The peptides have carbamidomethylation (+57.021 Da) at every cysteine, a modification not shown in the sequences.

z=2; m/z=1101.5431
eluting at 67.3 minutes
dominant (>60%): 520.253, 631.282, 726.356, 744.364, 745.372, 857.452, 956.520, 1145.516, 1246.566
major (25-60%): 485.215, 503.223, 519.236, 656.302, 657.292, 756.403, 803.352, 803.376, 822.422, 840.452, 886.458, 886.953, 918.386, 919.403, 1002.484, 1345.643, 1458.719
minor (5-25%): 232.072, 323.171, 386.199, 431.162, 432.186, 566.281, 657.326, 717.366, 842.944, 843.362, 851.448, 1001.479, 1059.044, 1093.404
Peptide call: SICAAQILVTNLDFHDEQK [firm, 99%]
PTMs: only the fixed ones
Precursor mass error: -3.2 ppm
Explained intensity: 57%
Bond coverage: 12 of 18
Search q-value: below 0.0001
Species: Homo sapiens
Observed mass: 2201.072 Da
Residues whose order the peaks leave open: S1-I2, C3-A4, N11-L12, D16-K19
Annotation:
* 232.07 = int. CA
* 386.20 = y3-H2O
* 432.19 = b4
* 485.22 = b5-H2O
* 503.22 = b5
* 519.24 = y4
* 631.28 = b6
* 656.30 = y5
* 726.36 = b7-H2O
* 744.36 = b7
* 803.38 = y6
* 857.45 = b8
* 918.39 = y7
* 956.52 = b9
* 1001.48 = y17++
* 1145.52 = y9
* 1246.57 = y10
* 1345.64 = y11
* 1458.72 = y12

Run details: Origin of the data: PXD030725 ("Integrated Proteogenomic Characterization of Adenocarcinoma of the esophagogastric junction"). Source species: Homo sapiens. Sample conditions: material: esophagogastric junction tissue. Proteins were proteolysed with trypsin. Tandem mass spectra were obtained on autoflex.